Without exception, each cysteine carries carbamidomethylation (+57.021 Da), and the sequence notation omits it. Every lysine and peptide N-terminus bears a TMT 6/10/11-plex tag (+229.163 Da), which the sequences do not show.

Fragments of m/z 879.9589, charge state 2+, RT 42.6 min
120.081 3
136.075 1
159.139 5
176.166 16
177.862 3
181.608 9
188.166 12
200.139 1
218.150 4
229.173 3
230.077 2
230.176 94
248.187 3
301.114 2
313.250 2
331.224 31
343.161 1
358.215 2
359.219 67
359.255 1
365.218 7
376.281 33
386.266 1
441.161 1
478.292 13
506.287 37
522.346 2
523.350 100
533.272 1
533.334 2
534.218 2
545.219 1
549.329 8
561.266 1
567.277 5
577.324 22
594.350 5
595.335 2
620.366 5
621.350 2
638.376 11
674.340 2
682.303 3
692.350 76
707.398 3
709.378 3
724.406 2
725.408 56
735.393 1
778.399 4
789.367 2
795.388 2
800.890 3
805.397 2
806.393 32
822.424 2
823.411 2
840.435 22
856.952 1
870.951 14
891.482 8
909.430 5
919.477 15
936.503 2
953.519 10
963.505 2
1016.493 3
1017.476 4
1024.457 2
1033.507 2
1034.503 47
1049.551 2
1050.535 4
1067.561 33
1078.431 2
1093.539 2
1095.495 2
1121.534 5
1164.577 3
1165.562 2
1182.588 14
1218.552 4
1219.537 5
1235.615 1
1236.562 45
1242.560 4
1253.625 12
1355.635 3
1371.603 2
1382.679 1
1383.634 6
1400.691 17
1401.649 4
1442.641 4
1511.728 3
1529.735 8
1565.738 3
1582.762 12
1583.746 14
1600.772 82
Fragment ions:
376.28 → y1 +K
523.35 → y2 +F
638.38 → y3 +D
725.41 → y4 +S
840.44 → y5 +D
953.52 → y6 +L
1067.56 → y7 +N
1182.59 → y8 +D
1253.63 → y9 +A
1400.69 → y10 +F
359.22 → b1 +E
506.29 → b2 +F
577.32 → b3 +A
692.35 → b4 +D
806.39 → b5 +N
919.48 → b6 +L
1034.50 → b7 +D
1121.53 → b8 +S
1236.56 → b9 +D
1383.63 → b10 +F
359.26 → y1-NH3
620.37 → y3-H2O
621.35 → y3-NH3
707.40 → y4-H2O
822.42 → y5-H2O
823.41 → y5-NH3
936.50 → y6-NH3
1049.55 → y7-H2O
1050.54 → y7-NH3
1164.58 → y8-H2O
1165.56 → y8-NH3
1235.62 → y9-H2O
1382.68 → y10-H2O
674.34 → b4-H2O
789.37 → b5-NH3
1016.49 → b7-H2O
1017.48 → b7-NH3
1218.55 → b9-H2O
1219.54 → b9-NH3
331.22 → a1
478.29 → a2
549.33 → a3
778.40 → a5
891.48 → a6
1093.54 → a8
1355.64 → a10
870.95 → precursor-H2O++
230.08 → internal DN
301.11 → internal ADN
343.16 → internal DNL
120.08 → imm(F)
Proposed peptide: EFADNLDSDFK
Chance of being right: 0.99
Alternatives: none found
Chemical formula: C73[13C]8H121N15[15N]2O26; Monoisotopic mass: 1757.8878 Da; Precursor error: +8.8 ppm; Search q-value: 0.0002; Taxon: Escherichia coli; Measured neutral mass: 1757.903 Da; Order not shown by the fragments: none

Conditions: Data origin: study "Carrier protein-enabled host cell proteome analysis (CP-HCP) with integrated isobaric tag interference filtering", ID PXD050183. The biological material was derived from Escherichia coli. Sample conditions: strain: DH5-alpha; material: cell lysate digest; medium: LB broth. Protease for the digest: trypsin. Data were collected with HCD fragmentation on Orbitrap Fusion.